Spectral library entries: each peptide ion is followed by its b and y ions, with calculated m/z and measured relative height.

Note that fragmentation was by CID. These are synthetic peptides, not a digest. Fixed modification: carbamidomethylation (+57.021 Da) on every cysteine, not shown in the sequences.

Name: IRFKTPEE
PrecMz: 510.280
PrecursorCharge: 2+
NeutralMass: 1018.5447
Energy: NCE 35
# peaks
270.192[14] b_2
277.103[4] y_2
323.705[3] b_5(2+)
372.232[13] b_6(2+)
374.156[82] y_3
375.687[17] y_6(2+)
417.261[9] b_3
436.753[100] b_7(2+)
453.738[12] y_7(2+)
475.203[51] y_4
545.356[60] b_4
603.298[9] y_5
646.404[48] b_5
743.456[6] b_6
750.367[18] y_6
872.499[5] b_7
906.468[1] y_7

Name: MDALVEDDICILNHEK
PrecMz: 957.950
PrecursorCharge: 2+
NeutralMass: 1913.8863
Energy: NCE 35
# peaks
318.112[16] b_3
413.214[12] y_3
431.196[10] b_4
513.774[1] y_8(2+)
527.257[24] y_4
530.264[13] b_5
628.801[2] y_10(2+)
640.341[29] y_5
659.307[7] b_6
693.322[5] y_11(2+)
742.856[25] y_12(2+)
753.425[16] y_6
774.334[9] b_7
799.398[21] y_13(2+)
834.917[63] y_14(2+)
884.898[2] b_15(2+)
889.361[15] b_8
892.430[7] y_15(2+)
913.456[61] y_7
1002.445[10] b_9
1026.540[33] y_8
1141.567[39] y_9
1162.475[8] b_10
1256.594[54] y_10
1275.560[9] b_11
1385.637[100] y_11
1388.644[7] b_12
1484.705[42] y_12
1502.687[3] b_13
1597.789[3] y_13
1639.745[9] b_14
1768.788[6] b_15

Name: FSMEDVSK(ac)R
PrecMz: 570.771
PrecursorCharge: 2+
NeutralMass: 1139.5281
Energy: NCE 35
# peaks
175.119[5] y_1
235.108[15] b_2
323.680[4] y_5(2+)
345.224[16] y_2
366.148[3] b_3
432.257[100] y_3
453.721[77] y_7(2+)
495.191[24] b_4
497.237[24] y_8(2+)
531.325[36] y_4
610.218[19] b_5
646.352[81] y_5
709.286[28] b_6
775.394[69] y_6
796.318[5] b_7
906.435[60] y_7
966.424[8] b_8
993.467[25] y_8

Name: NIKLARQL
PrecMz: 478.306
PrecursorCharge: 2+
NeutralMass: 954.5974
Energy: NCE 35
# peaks
228.134[11] b_2
260.160[1] y_2
348.729[1] b_6(2+)
356.229[10] b_3
364.742[54] y_6(2+)
412.759[6] b_7(2+)
416.262[6] y_3
421.285[8] y_7(2+)
469.313[100] b_4
487.299[30] y_4
540.350[2] b_5
600.383[58] y_5
696.452[4] b_6
728.478[48] y_6

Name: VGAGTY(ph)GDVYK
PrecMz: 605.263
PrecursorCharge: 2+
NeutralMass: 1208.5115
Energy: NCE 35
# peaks
228.134[11] b_3
285.156[4] b_4
310.176[14] y_2
386.203[4] b_5
409.245[21] y_3
463.189[10] y_7(2+)
491.700[52] y_8(2+)
524.271[2] y_4
527.218[100] y_9(2+)
555.729[70] y_10(2+)
581.293[28] y_5
629.233[5] b_6
801.281[13] b_8
824.323[44] y_6
900.350[10] b_9
925.370[34] y_7
982.392[86] y_8
1053.429[14] y_9
1063.413[10] b_10
1110.450[18] y_10

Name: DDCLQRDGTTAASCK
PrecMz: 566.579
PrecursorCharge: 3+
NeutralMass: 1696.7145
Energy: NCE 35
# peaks
231.061[12] b_2
319.152[12] y_6(2+)
391.092[24] b_3
394.175[35] y_3
452.185[18] b_7(2+)
465.213[88] y_4
480.696[18] b_8(2+)
504.176[29] b_4
531.219[100] b_9(2+)
533.751[29] y_10(2+)
536.250[82] y_5
581.743[24] b_10(2+)
597.780[24] y_11(2+)
617.262[59] b_11(2+)
632.234[18] b_5
637.297[53] y_6
652.780[35] b_12(2+)
654.322[29] y_12(2+)
696.296[12] b_13(2+)
734.338[35] y_13(2+)
738.345[12] y_7
776.312[24] b_14(2+)
788.336[12] b_6
795.367[6] y_8
903.362[6] b_7
1061.432[6] b_9

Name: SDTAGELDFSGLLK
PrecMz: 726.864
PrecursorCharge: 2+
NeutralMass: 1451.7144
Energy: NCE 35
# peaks
260.197[9] y_2
304.114[5] b_3
373.281[3] y_3
375.151[8] b_4
430.302[19] y_4
432.173[6] b_5
517.334[22] y_5
539.793[1] y_10(2+)
561.215[35] b_6
575.311[3] y_11(2+)
625.835[37] y_12(2+)
664.403[27] y_6
674.299[39] b_7
683.348[2] y_13(2+)
779.430[79] y_7
789.326[16] b_8
892.514[100] y_8
936.395[12] b_9
1021.556[22] y_9
1023.427[14] b_10
1078.578[83] y_10
1080.448[5] b_11
1149.615[23] y_11
1193.532[14] b_12
1250.663[5] y_12
1306.616[17] b_13

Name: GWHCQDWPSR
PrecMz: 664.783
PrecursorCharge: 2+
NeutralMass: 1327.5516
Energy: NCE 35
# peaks
244.108[2] b_2
262.151[2] y_2
359.204[23] y_3
381.167[11] b_3
394.688[1] y_6(2+)
474.703[3] y_7(2+)
485.685[1] b_7(2+)
534.211[3] b_8(2+)
541.198[17] b_4
543.233[100] y_8(2+)
545.283[80] y_4
577.727[1] b_9(2+)
636.272[7] y_9(2+)
669.256[1] b_5
784.283[55] b_6
788.369[11] y_6
948.399[35] y_7
970.362[22] b_7
1067.415[1] b_8
1085.458[6] y_8
1154.447[2] b_9